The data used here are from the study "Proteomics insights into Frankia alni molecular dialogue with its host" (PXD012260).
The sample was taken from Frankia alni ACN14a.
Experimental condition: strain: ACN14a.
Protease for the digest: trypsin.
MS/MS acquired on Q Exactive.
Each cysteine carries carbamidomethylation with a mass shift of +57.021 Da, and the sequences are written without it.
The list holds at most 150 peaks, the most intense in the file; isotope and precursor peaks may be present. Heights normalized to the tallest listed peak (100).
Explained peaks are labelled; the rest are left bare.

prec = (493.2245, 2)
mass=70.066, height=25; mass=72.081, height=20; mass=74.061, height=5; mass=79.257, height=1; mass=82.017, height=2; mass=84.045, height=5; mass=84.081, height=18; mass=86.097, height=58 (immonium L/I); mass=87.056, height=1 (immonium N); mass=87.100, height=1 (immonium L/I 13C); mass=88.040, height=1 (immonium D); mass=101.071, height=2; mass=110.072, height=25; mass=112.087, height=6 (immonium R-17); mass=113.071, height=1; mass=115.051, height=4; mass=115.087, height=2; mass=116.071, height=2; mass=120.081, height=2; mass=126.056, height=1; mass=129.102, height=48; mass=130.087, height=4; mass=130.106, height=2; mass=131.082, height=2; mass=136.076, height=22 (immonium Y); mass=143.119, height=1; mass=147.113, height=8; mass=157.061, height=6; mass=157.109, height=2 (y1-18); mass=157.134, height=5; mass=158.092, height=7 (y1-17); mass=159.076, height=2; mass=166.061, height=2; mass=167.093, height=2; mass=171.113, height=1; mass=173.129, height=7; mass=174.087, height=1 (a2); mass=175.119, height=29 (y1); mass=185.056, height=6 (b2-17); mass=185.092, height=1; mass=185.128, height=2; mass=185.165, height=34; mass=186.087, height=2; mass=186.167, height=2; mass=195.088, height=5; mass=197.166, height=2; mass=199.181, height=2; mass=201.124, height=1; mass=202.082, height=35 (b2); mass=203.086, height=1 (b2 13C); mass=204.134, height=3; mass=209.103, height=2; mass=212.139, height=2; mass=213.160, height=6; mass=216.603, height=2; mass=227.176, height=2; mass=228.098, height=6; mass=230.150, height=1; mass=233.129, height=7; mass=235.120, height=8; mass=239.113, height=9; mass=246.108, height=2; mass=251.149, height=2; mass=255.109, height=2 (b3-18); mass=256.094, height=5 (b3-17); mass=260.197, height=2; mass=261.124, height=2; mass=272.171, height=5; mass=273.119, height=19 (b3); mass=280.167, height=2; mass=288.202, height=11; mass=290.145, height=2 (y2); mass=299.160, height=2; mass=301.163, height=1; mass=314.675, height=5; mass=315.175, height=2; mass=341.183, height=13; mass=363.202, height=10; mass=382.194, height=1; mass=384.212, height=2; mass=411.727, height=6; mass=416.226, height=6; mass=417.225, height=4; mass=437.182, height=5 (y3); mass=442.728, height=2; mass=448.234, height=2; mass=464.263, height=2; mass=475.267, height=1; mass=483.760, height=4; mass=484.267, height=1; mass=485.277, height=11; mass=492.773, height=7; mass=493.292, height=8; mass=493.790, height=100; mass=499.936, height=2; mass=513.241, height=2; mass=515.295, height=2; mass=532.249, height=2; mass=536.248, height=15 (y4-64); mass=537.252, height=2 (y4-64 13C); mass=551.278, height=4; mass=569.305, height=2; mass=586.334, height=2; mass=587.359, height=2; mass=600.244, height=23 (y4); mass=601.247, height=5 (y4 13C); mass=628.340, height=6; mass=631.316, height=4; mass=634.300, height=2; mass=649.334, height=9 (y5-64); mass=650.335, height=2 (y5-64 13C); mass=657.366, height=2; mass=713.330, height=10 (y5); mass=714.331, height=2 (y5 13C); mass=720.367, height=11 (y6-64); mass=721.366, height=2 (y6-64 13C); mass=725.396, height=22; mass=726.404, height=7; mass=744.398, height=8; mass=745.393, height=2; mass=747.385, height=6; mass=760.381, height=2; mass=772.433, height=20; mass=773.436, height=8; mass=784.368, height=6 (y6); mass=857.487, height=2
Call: SNALYM[Oxidation]DR (firm, 99%)
Modifications: oxidation on M6
Chemical formula: C40H64N12O15S
From protein: Argininosuccinate synthase (argG, Q0RFB2)
Location: 79-86
Organism: Frankia alni
Measured neutral mass: 984.434 Da
Order not shown by the fragments: S1-N2